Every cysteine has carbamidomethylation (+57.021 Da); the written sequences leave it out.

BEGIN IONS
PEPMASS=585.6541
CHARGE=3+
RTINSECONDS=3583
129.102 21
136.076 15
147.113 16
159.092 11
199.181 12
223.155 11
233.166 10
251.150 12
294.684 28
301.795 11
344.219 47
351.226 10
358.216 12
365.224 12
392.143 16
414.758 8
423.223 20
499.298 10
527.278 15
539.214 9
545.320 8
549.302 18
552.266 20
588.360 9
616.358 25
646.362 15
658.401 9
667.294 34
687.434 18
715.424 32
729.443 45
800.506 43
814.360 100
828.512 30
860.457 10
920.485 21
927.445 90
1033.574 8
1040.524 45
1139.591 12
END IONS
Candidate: RKPYAVLLFDEFEK - very strong
Calculated mass: 1753.9403 Da | Precursor mass error: +0.1 ppm | Share of listed intensity explained: 61% | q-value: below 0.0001 | From protein: Clp ATPase C-terminal domain-containing protein (SMACR_05731, A0A8S8ZH05) | Species: Sordaria macrospora
Marked peaks: y1-H2O (129.102); Imm-Y (136.076); y1 (147.113); b6^2+ (358.216); b3-NH3 (365.224); internal FDE (392.143); b7^2+ (414.758); y3 (423.223); internal FDEF (539.214); b4 (545.320); y4 (552.266); a5 (588.360); b5 (616.358); y5 (667.294); a6 (687.434); b6 (715.424); y6 (814.360); b7 (828.512); y7 (927.445); y8 (1040.524); y9 (1139.591)

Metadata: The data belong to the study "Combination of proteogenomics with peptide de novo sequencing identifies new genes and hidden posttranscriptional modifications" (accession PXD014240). Sampled organism(s): Sordaria macrospora. Conditions of this sample: strain: R19027 (wild type); genotype: wild type; genome: PRJNA391581; material: mycelium; time: 7 days; medium: BMM liquid medium; method: trypsin digestion, pH 8. The proteins were cleaved with trypsin.